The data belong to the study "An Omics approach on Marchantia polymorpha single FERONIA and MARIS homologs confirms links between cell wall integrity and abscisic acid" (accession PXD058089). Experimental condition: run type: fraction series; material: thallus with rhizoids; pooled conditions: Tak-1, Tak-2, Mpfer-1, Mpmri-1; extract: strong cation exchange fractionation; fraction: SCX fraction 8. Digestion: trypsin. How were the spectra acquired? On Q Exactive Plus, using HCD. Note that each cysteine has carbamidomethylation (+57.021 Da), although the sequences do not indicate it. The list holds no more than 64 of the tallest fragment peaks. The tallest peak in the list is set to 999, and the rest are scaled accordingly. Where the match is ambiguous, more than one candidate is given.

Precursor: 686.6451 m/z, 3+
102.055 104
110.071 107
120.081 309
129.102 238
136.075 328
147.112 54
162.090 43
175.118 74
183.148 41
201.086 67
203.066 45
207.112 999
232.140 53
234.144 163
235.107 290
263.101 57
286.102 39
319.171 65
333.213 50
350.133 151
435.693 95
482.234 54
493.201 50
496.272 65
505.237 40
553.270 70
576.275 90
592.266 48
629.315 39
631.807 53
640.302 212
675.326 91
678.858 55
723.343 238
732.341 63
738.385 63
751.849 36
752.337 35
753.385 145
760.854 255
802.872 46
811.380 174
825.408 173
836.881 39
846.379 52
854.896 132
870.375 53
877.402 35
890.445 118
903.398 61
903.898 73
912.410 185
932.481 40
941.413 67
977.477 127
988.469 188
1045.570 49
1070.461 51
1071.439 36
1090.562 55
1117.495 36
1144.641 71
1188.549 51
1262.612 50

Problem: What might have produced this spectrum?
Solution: SFDSTGNSGDLSHLSAYSGR
Chance of being right: 99%

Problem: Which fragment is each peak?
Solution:
110.071 → imm. H
120.081 → imm. F
136.075 → imm. Y
175.118 → y1
203.066 → internal DS
207.112 → a2
232.140 → y2
235.107 → b2
263.101 → internal FD
319.171 → y3
350.133 → b3
482.234 → y4
553.270 → y5
631.807 → y12++
640.302 → y6
675.326 → y13++
723.343 → y14-H2O++
732.341 → y14++
751.849 → y15-H2O++
752.337 → y15-NH3++
753.385 → y7
760.854 → y15++
802.872 → y16-NH3++
811.380 → y16++
846.379 → y17-NH3++
854.896 → y17++
870.375 → b17++
890.445 → y8
903.398 → y18-H2O++
903.898 → y18-NH3++
912.410 → y18++
977.477 → y9
1090.562 → y10
1188.549 → y11-NH3
1262.612 → y12

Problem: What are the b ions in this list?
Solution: b2, b3 and b17.

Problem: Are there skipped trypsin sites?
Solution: It has none.

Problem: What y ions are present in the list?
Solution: y1, y2, y3, y4, y5, y6, y7, y8, y9, y10, y12, y13, y14, y15, y16, y17 and y18.

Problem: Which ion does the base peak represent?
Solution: m/z 207.112 is a2: the first 2 residues (SF), charge 1+, minus CO.